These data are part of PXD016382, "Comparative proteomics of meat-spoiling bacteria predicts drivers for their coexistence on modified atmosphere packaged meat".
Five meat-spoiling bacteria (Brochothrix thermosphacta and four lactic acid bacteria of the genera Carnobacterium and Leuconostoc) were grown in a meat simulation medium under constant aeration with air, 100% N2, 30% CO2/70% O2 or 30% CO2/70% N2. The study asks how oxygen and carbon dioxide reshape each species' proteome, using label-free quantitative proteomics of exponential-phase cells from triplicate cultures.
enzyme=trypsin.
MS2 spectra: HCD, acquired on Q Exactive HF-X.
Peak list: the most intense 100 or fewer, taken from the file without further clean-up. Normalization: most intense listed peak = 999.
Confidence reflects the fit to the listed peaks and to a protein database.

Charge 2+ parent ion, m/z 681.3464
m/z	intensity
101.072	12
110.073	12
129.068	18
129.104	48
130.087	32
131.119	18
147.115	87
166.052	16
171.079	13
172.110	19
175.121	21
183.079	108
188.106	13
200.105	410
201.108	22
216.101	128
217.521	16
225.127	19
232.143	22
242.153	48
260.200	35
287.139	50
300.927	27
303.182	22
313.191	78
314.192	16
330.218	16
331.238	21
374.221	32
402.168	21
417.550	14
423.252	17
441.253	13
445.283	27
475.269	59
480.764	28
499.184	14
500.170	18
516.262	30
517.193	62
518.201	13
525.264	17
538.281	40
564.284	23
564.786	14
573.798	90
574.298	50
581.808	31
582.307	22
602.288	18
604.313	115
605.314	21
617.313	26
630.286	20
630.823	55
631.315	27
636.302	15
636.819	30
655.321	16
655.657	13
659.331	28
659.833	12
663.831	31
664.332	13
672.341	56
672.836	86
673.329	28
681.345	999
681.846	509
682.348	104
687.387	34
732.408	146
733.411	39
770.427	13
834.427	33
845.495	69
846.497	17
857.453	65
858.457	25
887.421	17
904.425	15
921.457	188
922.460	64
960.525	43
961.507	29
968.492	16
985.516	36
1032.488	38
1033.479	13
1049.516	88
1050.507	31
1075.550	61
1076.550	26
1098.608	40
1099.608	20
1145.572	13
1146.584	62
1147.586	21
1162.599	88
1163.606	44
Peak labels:
681.35 → p^2+
681.85 → p^2+ isotope
200.11 → int AAG
732.41 → y7
216.10 → b2
604.31 → y6
682.35 → p^2+ 2nd isotope
573.80 → y11^2+
672.84 → p-NH3^2+
845.50 → y8
517.19 → b5
1146.58 → y11
1075.55 → y10
475.27 → y5
672.34 → p-H2O^2+
630.82 → y12^2+
287.14 → b3
574.30 → y11^2+ isotope
960.53 → y9
538.28 → y10^2+
733.41 → y7 isotope
374.22 → y4
480.76 → y9^2+
1076.55 → y10 isotope
201.11 → int AAG isotope
232.14 → y2
303.18 → y3
402.17 → b4
1147.59 → y11 isotope
605.31 → y6 isotope
175.12 → y1
630.29 → b6
500.17 → b5-NH3
602.29 → a6
423.25 → y8^2+
887.42 → b8
846.50 → y8 isotope
499.18 → b5-H2O
518.20 → b5 isotope
188.11 → a2
ID: TNADDIKETAAGR
Certainty: 0.99
Modified residues: none
Monoisotopic mass: 1360.6583 Da
Error: +14.7 ppm
Explained intensity: 65%
Backbone bonds with an ion: 12 of 12
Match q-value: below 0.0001
From protein: Peptide ABC transporter substrate-binding protein (KII88_08875, A0AB35G295)
Residues the ladder does not order: none